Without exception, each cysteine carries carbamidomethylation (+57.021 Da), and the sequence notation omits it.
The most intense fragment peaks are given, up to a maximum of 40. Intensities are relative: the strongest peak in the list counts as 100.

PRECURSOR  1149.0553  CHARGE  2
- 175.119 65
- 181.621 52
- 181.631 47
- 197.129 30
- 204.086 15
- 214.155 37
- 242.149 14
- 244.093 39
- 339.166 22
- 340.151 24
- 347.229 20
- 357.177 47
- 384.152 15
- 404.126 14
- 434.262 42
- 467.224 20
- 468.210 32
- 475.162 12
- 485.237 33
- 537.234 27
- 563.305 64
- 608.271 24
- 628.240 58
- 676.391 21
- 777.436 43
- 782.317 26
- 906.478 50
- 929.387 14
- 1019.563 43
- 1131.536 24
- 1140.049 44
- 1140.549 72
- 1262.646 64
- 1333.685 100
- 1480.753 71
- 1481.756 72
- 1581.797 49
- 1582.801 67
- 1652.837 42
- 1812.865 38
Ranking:
  QLDQCATFANEIETIESSLK [99%]
Molecular formula: C97H157N25O37S
Calculated mass: 2296.0893 Da
Mass error: +2.9 ppm
Intensity explained: 79%
Bonds covered: 15 of 19
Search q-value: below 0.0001
Neutral mass: 2296.096 Da
Peak assignments: y3 at 347.229; y4 at 434.262; y5 at 563.305; y6 at 676.391; y7 at 777.436; y8 at 906.478; y9 at 1019.563; y11 at 1262.646; y12 at 1333.685; y13 at 1480.753; y14 at 1581.797; y15 at 1652.837; y16 at 1812.865; b2 at 242.149; b3 at 357.177; b4 at 485.237; b3-H2O at 339.166; b3-NH3 at 340.151; b4-H2O at 467.224; b4-NH3 at 468.210; b5-NH3 at 628.240; a2 at 214.155; precursor-H2O(2+) at 1140.049; precursor-NH3(2+) at 1140.549; int. DQ at 244.093; int. DQC at 404.126; int. DQCA at 475.162; y13+i at 1481.756; y14+i at 1582.801

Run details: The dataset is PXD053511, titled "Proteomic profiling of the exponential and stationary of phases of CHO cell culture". The analysed material came from Cricetulus griseus. Proteolysis was carried out with trypsin. Fragment spectra were generated by HCD and measured on Orbitrap Eclipse.